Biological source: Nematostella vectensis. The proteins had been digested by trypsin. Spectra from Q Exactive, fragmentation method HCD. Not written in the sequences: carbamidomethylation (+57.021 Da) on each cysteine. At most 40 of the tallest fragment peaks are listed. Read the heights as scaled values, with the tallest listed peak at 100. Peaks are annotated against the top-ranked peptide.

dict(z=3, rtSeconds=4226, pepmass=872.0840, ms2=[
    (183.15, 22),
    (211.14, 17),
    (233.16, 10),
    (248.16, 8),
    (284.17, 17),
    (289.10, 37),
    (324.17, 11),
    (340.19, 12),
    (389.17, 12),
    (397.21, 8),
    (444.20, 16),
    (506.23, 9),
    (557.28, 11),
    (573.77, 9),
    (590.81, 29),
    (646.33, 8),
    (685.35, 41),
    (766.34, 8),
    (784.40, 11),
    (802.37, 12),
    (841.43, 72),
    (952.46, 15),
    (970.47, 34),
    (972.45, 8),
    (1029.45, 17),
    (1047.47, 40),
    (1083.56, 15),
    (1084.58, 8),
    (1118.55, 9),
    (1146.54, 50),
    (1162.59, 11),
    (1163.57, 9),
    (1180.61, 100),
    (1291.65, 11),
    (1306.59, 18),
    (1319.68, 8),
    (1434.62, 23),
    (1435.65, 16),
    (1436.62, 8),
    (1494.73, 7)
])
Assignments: 284.17 is y(2) | 444.20 is y(3) | 557.28 is y(4) | 685.35 is y(6) | 841.43 is y(8) | 970.47 is y(9) | 1083.56 is y(10) | 1180.61 is y(11) | 590.81 is y(11)++ | 784.40 is y(14)++ | 802.37 is b(7) | 1047.47 is b(10) | 1146.54 is b(11) | 573.77 is b(11)++ | 1434.62 is b(13) | 766.34 is b(14)++ | 952.46 is y(9)-H2O | 1162.59 is y(11)-H2O | 1291.65 is y(12)-NH3 | 646.33 is y(12)-NH3++ | 972.45 is b(9)-H2O | 1029.45 is b(10)-H2O | 233.16 is a(2) | 1118.55 is a(11) | 183.15 is internal-PL-CO | 211.14 is internal-PL | 289.10 is internal-CQ | 340.19 is internal-PLE | 397.21 is internal-PLEG
Plausible peptides: {"FITHSESSTGVCQPLEGVGALCHK": "99%"}
Mass error: -0.5 ppm
Bond coverage: 11 of 23
Protein match: Alanine--glyoxylate aminotransferase (NEMVEDRAFT_v1g112567, A7SBV0)
Species: Nematostella vectensis
Observed mass: 2613.230 Da